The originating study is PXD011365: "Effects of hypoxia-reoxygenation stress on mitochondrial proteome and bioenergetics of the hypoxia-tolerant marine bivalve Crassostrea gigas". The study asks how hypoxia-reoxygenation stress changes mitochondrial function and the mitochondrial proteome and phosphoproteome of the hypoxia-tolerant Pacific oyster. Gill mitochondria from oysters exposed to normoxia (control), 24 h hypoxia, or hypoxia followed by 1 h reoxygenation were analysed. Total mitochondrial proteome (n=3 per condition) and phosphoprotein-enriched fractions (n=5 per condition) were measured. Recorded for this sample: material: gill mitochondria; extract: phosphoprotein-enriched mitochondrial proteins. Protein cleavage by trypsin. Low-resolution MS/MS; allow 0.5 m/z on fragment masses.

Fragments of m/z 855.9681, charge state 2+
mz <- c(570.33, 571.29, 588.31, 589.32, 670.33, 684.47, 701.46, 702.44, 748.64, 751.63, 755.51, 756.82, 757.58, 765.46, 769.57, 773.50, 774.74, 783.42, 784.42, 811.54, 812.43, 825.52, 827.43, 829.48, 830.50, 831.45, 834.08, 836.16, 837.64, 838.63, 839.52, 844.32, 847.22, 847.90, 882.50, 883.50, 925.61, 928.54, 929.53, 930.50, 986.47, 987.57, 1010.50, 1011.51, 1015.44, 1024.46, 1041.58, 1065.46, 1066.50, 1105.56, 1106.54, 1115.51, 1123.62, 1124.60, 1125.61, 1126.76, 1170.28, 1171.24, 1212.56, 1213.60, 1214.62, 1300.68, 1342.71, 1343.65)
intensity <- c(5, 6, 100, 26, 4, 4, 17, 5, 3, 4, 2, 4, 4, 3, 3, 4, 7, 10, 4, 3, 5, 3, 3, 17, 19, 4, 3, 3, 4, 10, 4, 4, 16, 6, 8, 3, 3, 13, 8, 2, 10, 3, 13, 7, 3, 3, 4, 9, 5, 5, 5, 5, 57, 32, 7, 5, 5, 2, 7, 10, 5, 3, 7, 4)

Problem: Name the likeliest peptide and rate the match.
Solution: VVGLEGDIVQIPENTK (high)

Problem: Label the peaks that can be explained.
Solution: y_5+ 588.31, y_6+ 701.46, y_7+ 829.48, y_8+ 928.54, y_9+ 1041.58, y_11+ 1213.60, y_12+ 1342.71, b_7+ 670.33, b_8+ 783.42, b_9+ 882.50, b_10+ 1010.50, b_11+ 1123.62, y_5-NH3+ 571.29, y_6-NH3+ 684.47, y_7-NH3+ 812.43, b_8-H2O+ 765.46, b_11-H2O+ 1105.56, b_11-NH3+ 1106.54, p-H2O++ 847.22, y_5+ 13C 589.32, y_6+ 13C 702.44, b_8+ 13C 784.42, b_9+ 13C 883.50, y_8+ 13C 929.53, b_10+ 13C 1011.51, b_11+ 13C 1124.60, y_11+ 13C 1214.62, y_12+ 13C 1343.65